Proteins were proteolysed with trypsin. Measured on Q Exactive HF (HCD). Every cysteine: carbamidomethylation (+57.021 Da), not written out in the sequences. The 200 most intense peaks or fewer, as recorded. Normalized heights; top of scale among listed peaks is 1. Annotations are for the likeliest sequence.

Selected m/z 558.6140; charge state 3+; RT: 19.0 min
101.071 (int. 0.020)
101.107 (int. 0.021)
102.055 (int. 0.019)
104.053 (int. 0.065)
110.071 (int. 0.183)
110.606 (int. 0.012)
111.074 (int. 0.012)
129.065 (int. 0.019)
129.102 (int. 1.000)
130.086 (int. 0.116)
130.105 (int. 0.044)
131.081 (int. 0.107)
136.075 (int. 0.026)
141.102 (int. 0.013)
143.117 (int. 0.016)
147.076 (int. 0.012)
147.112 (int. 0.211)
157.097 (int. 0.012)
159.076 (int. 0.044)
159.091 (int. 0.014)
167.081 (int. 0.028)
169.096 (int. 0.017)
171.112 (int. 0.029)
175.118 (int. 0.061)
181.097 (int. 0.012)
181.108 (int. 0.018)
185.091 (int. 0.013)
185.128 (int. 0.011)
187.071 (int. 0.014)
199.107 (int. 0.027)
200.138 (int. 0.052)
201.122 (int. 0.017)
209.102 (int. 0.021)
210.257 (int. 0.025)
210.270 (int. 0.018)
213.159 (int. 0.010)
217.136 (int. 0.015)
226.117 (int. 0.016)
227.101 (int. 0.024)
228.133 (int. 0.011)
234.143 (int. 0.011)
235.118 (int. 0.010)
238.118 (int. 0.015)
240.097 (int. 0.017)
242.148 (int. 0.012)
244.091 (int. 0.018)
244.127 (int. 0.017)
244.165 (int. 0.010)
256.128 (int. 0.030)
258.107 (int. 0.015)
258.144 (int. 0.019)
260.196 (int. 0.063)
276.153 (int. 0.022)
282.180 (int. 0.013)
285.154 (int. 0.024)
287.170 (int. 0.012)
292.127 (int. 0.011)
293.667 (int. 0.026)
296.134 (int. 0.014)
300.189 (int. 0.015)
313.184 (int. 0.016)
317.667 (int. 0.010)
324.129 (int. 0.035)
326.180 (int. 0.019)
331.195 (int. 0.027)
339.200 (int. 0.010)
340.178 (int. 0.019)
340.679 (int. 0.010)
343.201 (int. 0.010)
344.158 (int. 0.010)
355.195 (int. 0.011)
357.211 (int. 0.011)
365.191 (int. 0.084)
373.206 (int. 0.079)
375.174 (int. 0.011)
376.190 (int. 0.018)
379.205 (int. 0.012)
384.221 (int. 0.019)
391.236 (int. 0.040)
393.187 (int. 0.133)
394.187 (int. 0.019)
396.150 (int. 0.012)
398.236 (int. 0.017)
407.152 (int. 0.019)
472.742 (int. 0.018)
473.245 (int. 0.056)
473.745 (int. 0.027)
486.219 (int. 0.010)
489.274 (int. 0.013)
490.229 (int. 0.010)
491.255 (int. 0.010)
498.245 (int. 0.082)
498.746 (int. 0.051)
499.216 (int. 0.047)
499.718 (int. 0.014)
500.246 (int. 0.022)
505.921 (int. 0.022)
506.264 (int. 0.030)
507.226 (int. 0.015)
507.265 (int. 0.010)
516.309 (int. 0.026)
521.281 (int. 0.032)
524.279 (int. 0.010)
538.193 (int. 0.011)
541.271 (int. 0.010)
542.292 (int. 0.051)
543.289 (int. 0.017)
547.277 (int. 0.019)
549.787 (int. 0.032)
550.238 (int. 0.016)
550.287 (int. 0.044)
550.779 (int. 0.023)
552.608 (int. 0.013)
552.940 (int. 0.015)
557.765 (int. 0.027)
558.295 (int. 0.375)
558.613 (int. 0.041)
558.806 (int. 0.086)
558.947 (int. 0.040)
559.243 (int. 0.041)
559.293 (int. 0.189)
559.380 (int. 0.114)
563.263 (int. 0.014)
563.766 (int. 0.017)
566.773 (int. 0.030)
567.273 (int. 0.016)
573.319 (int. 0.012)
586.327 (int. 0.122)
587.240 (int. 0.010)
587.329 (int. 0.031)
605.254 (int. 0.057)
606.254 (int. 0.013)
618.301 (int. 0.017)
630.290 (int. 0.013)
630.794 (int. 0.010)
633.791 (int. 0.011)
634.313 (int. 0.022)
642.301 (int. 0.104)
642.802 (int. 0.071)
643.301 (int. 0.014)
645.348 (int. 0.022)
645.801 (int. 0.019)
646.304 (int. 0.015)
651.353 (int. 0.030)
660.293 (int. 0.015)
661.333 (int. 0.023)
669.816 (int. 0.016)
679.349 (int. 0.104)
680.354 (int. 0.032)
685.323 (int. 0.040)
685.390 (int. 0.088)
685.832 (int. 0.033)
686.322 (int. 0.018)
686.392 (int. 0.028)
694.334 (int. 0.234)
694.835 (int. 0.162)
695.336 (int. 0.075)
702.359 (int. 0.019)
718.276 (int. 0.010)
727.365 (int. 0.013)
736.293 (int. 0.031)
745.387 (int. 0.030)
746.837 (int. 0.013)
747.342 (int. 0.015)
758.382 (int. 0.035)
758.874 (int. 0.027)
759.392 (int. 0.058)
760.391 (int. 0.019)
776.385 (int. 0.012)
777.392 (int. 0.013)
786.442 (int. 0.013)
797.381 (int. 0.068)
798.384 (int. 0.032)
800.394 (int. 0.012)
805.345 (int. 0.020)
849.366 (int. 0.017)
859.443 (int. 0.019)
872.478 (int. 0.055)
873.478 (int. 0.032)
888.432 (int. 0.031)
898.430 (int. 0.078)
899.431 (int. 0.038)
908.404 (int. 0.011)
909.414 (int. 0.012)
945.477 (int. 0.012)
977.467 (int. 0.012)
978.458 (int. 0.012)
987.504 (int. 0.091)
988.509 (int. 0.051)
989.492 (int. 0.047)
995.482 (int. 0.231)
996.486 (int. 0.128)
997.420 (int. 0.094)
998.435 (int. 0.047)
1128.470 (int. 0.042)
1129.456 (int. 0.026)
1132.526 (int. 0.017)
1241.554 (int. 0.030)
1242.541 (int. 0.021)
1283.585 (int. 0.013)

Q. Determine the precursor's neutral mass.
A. 1672.820 Da, calculated as (m/z − 1.00728) × 3.

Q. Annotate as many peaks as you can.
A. 129.102: y1-H2O; 694.334: y12(2+); 995.482: y8; 147.112: y1; 110.071: H immonium; 694.835: y12(2+) 13C; 393.187: PSAH internal; 996.486: y8 13C; 130.086: y1-NH3; 131.081: a2; 642.301: b12(2+); 679.349: b7; 498.245: y8(2+); 898.430: y7; 695.336: y12(2+) 13C2; 642.802: b12(2+) 13C; 797.381: y6; 104.053: M immonium; 260.196: y2; 605.254: PTYQD internal; 498.746: y8(2+) 13C; 542.292: b6; 159.076: b2; 130.105: y1-H2O 13C; 558.613: prec(3+); 558.947: prec(3+) 13C; 685.323: y12-H2O(2+); 391.236: y3; 899.431: y7 13C; 758.382: y13(2+); 798.384: y6 13C; 680.354: b7 13C; 736.293: PTYQDM internal; 566.773: y9(2+); 651.353: a7; 506.264: y4; 256.128: PSA internal; 136.075: Y immonium; 661.333: b7-H2O; 505.921: y13(3+); 101.107: K immonium; 101.071: Q immonium; 394.187: PSAH internal 13C; 340.178: b7(2+); 384.221: b4; 859.443: b9-H2O; 407.152: YQD internal; 645.801: y11(2+); 313.184: KPS internal; 567.273: y9(2+) 13C; 238.118: PSA-H2O internal; 646.304: y11(2+) 13C; 552.940: prec-NH3(3+); 296.134: SAH internal; 643.301: b12(2+) 13C2; 552.608: prec-H2O(3+); 606.254: PTYQD internal 13C; 1283.585: b12; 287.170: b3; 977.467: y8-H2O; 978.458: y8-NH3; 111.074: H immonium 13C; 538.193: YQDM internal; 633.791: b12-NH3(2+); 524.279: b6-H2O; 317.667: y5(2+); 490.229: PTYQ internal; 340.679: b7(2+) 13C; 507.265: y4 13C

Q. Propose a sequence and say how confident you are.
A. SAKPSAHPTYQDMIK
Estimated probability: 99%